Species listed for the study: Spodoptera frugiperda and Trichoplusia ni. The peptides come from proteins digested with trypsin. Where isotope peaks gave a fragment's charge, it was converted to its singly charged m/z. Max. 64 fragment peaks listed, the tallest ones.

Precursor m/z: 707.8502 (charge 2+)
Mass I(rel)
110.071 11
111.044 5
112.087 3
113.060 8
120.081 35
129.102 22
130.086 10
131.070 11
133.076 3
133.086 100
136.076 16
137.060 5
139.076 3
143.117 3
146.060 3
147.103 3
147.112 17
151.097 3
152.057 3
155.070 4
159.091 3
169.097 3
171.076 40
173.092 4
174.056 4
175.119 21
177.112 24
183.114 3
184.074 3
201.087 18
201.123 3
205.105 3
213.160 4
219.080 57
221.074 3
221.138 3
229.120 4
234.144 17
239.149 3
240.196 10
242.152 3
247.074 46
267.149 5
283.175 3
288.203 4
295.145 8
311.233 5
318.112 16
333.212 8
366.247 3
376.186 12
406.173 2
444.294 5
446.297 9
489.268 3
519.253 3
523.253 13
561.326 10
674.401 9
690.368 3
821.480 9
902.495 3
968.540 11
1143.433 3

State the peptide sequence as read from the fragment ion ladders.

The precursor has m/z 707.8502 and charge 2+, which gives a neutral mass of 1413.686 Da.

y series (read from the C-terminus; start 19.018, water plus a proton):
y1 147.112: +128.094 = K
y2 234.144: +87.032 = S
y3 333.212: +99.068 = V
y4 446.297: +113.085 = L/I
y5 561.326: +115.029 = D
y6 674.401: +113.075 = L/I
y7 821.480: +147.079 = F
y8 968.540: +147.060 = F
Interval from the last y ion to the full peptide (MH+): 446.15 = an open gap

b ions: N-terminus first, starting mass one proton (1.007):
b2 247.074: +246.067 = a gap that could be D + M
b3 318.112: +71.038 = A

Given the precursor mass, the b ion at 318.112 and the y ion at 968.540 break bonds that are 129.05 apart: E

Putting the steps together: [gap 246.067]AEFFLDLVSK. This is not a full sequence. I and L are not distinguished.

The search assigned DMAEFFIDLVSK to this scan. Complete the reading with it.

- DM: calculated 246.067, observed 246.067
Its calculated mass is 1413.685 Da, and the precursor gives 1413.686.

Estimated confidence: near certain
Annotation: 147.112 y1 +K, 234.144 y2 +S, 333.212 y3 +V, 446.297 y4 +L, 561.326 y5 +D, 674.401 y6 +I, 821.480 y7 +F, 968.540 y8 +F, 247.074 b2 +DM, 318.112 b3 +A, 129.102 y1-H2O, 130.086 y1-NH3, 219.080 a2, 376.186 int(FID), 489.268 int(FIDL), 523.253 int(FFID), 120.081 immonium F